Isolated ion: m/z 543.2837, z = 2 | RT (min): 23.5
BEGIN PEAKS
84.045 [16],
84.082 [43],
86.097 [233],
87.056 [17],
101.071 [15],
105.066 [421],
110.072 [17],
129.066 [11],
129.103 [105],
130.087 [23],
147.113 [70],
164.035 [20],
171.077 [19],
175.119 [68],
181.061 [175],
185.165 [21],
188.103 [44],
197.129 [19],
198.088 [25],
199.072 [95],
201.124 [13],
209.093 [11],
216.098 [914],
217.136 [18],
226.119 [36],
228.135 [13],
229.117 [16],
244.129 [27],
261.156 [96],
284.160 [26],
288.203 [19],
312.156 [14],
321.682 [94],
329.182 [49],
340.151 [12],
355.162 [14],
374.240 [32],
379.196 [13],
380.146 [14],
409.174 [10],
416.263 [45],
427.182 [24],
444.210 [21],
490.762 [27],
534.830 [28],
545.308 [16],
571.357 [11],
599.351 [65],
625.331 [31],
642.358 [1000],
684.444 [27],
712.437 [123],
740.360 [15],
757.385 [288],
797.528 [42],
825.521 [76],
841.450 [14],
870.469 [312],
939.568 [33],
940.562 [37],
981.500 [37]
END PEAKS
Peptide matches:
- SQIDPEQLR 99%
PTMs: none | Molecular formula: C45H76N14O17 | Calculated mass: 1084.5513 Da | Error: +1.4 ppm | Intensity explained: 67% | Bonds covered: 7 of 8 | Source protein: tRNA/rRNA methyltransferase (GPY51_11705, A0A6L9JNP8) | Residues: 85-93 | Taxon: Photorhabdus laumondii | Observed mass: 1084.553 Da | Residues whose order the peaks leave open: S1-Q2
Identified fragments:
84.045 → imm. E-H2O
86.097 → imm. L/I
101.071 → imm. Q
175.119 → y1
188.103 → a2
198.088 → b2-H2O
199.072 → b2-NH3
201.124 → int. ID-CO
216.098 → b2
229.117 → int. ID
288.203 → y2
312.156 → b3-NH3
321.682 → y5^2
329.182 → b3
355.162 → int. PEQ
379.196 → y6^2
416.263 → y3
427.182 → b4-NH3
444.210 → b4
490.762 → y8-H2O^2
545.308 → y4
625.331 → y5-NH3
642.358 → y5
740.360 → y6-NH3
757.385 → y6
870.469 → y7
981.500 → y8-NH3

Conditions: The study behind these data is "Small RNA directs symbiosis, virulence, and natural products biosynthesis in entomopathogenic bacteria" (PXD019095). Taxonomy: Photorhabdus laumondii. Cell pellets lysed in deoxycholate buffer, reduced with TCEP, alkylated with chloroacetamide, trypsin digested, desalted on C18 spin columns; nanoLC C18 30 min gradient on Q Exactive Plus, label-free quantification. The protease here was trypsin.